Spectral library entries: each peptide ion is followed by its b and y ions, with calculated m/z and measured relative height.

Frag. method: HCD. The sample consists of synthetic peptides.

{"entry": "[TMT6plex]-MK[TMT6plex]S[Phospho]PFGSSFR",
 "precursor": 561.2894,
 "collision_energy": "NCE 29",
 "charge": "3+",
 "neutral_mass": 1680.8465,
 "msms": {"175.119": [19, "y1"], "322.187": [2, "y2"], "359.738": [14, "b2(2+)"], "361.211": [5, "b1"], "399.201": [3, "y7(2+)"], "409.219": [3, "y3"], "443.237": [38, "b3(2+)"], "496.251": [3, "y4"], "553.273": [10, "y5"], "565.298": [8, "b5(2+)"], "593.808": [4, "b6(2+)"], "661.329": [2, "y9(2+)"], "680.840": [2, "b8(2+)"], "754.375": [5, "b9(2+)"], "797.394": [100, "y7"]}}

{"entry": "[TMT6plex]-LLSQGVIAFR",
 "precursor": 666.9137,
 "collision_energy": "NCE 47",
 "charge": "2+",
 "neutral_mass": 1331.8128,
 "msms": {"175.119": [88, "y1"], "322.187": [13, "y2"], "343.254": [80, "b1"], "393.224": [15, "y3"], "456.338": [44, "b2"], "506.309": [10, "y4"], "543.370": [27, "b3"], "605.377": [3, "y5"], "662.398": [12, "y6"], "671.429": [29, "b4"], "728.450": [100, "b5"], "790.457": [5, "y7"], "827.519": [30, "b6"], "877.489": [13, "y8"], "940.603": [5, "b7"], "990.573": [12, "y9"], "1011.640": [1, "b8"]}}

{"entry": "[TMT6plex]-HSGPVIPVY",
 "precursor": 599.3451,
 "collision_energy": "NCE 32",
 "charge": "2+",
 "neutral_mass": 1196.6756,
 "msms": {"182.081": [5, "y1"], "281.150": [9, "y2"], "304.671": [7, "b4(2+)"], "354.206": [28, "b5(2+)"], "367.229": [13, "b1"], "378.202": [35, "y3"], "410.748": [15, "b6(2+)"], "454.261": [8, "b2"], "459.274": [7, "b7(2+)"], "491.286": [2, "y4"], "511.283": [25, "b3"], "608.335": [4, "b4"], "707.404": [84, "b5"], "820.488": [100, "b6"], "1016.609": [2, "b8"]}}

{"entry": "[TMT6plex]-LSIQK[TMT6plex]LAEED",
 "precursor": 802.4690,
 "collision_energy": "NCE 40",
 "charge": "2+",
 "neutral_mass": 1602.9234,
 "msms": {"134.045": [4, "y1"], "343.254": [83, "b1"], "430.286": [100, "b2"], "514.847": [68, "b5(2+)"], "543.370": [45, "b3"], "571.389": [51, "b6(2+)"], "606.908": [35, "b7(2+)"], "671.429": [80, "b4"], "735.950": [9, "b9(2+)"], "933.509": [15, "y6"], "1028.687": [4, "b5"], "1061.568": [7, "y7"], "1174.652": [3, "y8"], "1261.684": [8, "y9"]}}

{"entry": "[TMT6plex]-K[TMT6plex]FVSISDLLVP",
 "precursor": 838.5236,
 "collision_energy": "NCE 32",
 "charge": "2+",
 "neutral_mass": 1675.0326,
 "msms": {"116.071": [3, "y1"], "215.139": [3, "y2"], "517.344": [3, "b5(2+)"], "560.860": [2, "b6(2+)"], "618.374": [67, "b7(2+)"], "674.916": [100, "b8(2+)"], "731.458": [82, "b9(2+)"], "780.992": [16, "b10(2+)"], "1235.740": [2, "b7"], "1348.824": [2, "b8"], "1461.908": [2, "b9"]}}

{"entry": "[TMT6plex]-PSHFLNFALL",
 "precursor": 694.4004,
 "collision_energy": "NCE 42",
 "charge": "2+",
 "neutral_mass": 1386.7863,
 "msms": {"132.102": [2, "y1"], "245.186": [5, "y2"], "406.237": [33, "b5(2+)"], "414.255": [17, "b2"], "463.258": [75, "b6(2+)"], "536.792": [14, "b7(2+)"], "551.314": [100, "b3"], "698.382": [25, "b4"], "811.466": [8, "b5"], "925.509": [9, "b6"], "1072.578": [1, "b7"]}}

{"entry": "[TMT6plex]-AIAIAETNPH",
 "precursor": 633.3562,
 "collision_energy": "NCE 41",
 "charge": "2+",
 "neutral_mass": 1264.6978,
 "msms": {"156.077": [95, "y1"], "253.130": [62, "y2"], "301.207": [42, "b1"], "414.291": [48, "b2"], "468.220": [2, "y4"], "485.328": [100, "b3"], "598.413": [67, "b4"], "669.450": [47, "b5"], "798.492": [31, "b6"], "899.540": [9, "b7"], "1013.583": [5, "b8"]}}

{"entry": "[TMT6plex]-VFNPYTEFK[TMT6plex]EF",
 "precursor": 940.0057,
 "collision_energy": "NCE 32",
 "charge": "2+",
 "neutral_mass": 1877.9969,
 "msms": {"329.239": [76, "b1"], "476.307": [47, "b2"], "590.350": [100, "b3"], "645.334": [4, "y8(2+)"], "652.387": [19, "y3"], "687.403": [6, "b4"], "792.945": [28, "b9(2+)"], "799.455": [32, "y4"], "850.466": [14, "b5"], "857.466": [37, "b10(2+)"], "928.498": [19, "y5"], "951.514": [10, "b6"], "1029.545": [23, "y6"], "1080.556": [17, "b7"], "1192.609": [8, "y7"], "1227.625": [8, "b8"], "1289.661": [75, "y8"], "1403.704": [24, "y9"], "1550.773": [36, "y10"]}}

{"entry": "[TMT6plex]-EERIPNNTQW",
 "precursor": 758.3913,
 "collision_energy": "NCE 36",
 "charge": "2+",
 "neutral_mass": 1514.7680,
 "msms": {"205.097": [20, "y1"], "333.156": [8, "y2"], "359.213": [36, "b1"], "484.772": [24, "b6(2+)"], "488.255": [27, "b2"], "541.793": [41, "b7(2+)"], "592.317": [42, "b8(2+)"], "644.357": [66, "b3"], "656.346": [100, "b9(2+)"], "757.441": [20, "b4"], "759.342": [29, "y6"], "872.426": [7, "y7"], "968.536": [15, "b6"], "1028.527": [20, "y8"], "1082.579": [29, "b7"], "1157.570": [51, "y9"], "1183.627": [22, "b8"], "1311.685": [15, "b9"]}}

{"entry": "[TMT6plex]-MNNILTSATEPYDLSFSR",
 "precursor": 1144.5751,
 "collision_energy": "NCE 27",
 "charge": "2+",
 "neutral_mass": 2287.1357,
 "msms": {"175.119": [11, "y1"], "262.151": [4, "y2"], "361.211": [22, "b1"], "409.219": [3, "y3"], "475.254": [7, "b2"], "496.251": [12, "y4"], "589.297": [18, "b3"], "609.336": [100, "y5"], "702.381": [49, "b4"], "724.362": [6, "y6"], "815.465": [44, "b5"], "916.512": [26, "b6"], "984.479": [65, "y8"], "1003.544": [16, "b7"], "1074.582": [14, "b8"], "1113.521": [14, "y9"], "1175.629": [10, "b9"], "1214.569": [12, "y10"], "1285.606": [9, "y11"], "1304.672": [35, "b10"], "1372.638": [16, "y12"], "1473.686": [15, "y13"], "1586.770": [14, "y14"], "1679.815": [11, "b13"]}}

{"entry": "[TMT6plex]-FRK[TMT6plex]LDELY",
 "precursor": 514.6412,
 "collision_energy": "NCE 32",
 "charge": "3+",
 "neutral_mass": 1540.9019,
 "msms": {"182.081": [87, "y1"], "267.173": [9, "b2(2+)"], "295.165": [13, "y2"], "559.858": [61, "b5(2+)"], "624.379": [100, "b6(2+)"], "680.921": [52, "b7(2+)"]}}

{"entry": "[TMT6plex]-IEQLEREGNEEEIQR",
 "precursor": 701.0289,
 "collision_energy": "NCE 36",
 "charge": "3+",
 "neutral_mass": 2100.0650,
 "msms": {"175.119": [52, "y1"], "303.178": [8, "y2"], "343.254": [16, "b1"], "416.262": [26, "y3"], "472.297": [21, "b2"], "499.795": [14, "b6(2+)"], "545.304": [19, "y4"], "564.317": [7, "b7(2+)"], "592.827": [3, "b8(2+)"], "600.355": [37, "b3"], "630.302": [25, "y10(2+)"], "649.849": [13, "b9(2+)"], "674.347": [20, "y5"], "694.824": [3, "y11(2+)"], "713.440": [23, "b4"], "714.370": [29, "b10(2+)"], "751.366": [5, "y12(2+)"], "778.891": [46, "b11(2+)"], "803.389": [10, "y6"], "815.395": [24, "y13(2+)"], "842.482": [19, "b5"], "843.413": [100, "b12(2+)"], "879.916": [25, "y14(2+)"], "899.955": [27, "b13(2+)"], "917.432": [7, "y7"], "963.984": [36, "b14(2+)"], "974.454": [53, "y8"], "1103.496": [22, "y9"], "1685.818": [2, "b12"]}}

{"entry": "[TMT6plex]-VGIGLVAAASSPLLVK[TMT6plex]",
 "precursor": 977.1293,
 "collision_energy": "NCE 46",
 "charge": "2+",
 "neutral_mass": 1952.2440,
 "msms": {"329.239": [57, "b1"], "376.276": [64, "y1"], "386.260": [97, "b2"], "475.344": [31, "y2"], "499.344": [42, "b3"], "556.366": [100, "b4"], "588.428": [18, "y3"], "669.450": [73, "b5"], "701.512": [2, "y4"], "768.518": [38, "b6"], "798.565": [12, "y5"], "839.555": [29, "b7"], "885.597": [2, "y6"], "910.592": [15, "b8"], "972.629": [2, "y7"], "981.629": [7, "b9"], "1068.661": [4, "b10"], "1155.693": [1, "b11"]}}

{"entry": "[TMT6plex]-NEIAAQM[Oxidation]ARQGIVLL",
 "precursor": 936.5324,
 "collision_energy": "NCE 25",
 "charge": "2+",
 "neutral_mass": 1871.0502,
 "msms": {"245.186": [2, "y2"], "344.213": [8, "b1"], "473.256": [24, "b2"], "586.340": [22, "b3"], "615.827": [6, "b9(2+)"], "657.377": [16, "b4"], "679.856": [5, "b10(2+)"], "708.367": [3, "b11(2+)"], "728.414": [8, "b5"], "764.909": [30, "b12(2+)"], "798.520": [3, "y7"], "814.443": [72, "b13(2+)"], "856.473": [8, "b6"], "869.557": [8, "y8"], "870.985": [100, "b14(2+)"], "1003.508": [4, "b7"], "1016.592": [4, "y9"], "1144.651": [4, "y10"], "1215.688": [8, "y11"], "1286.725": [13, "y12"], "1399.809": [6, "y13"], "1528.810": [3, "b12"]}}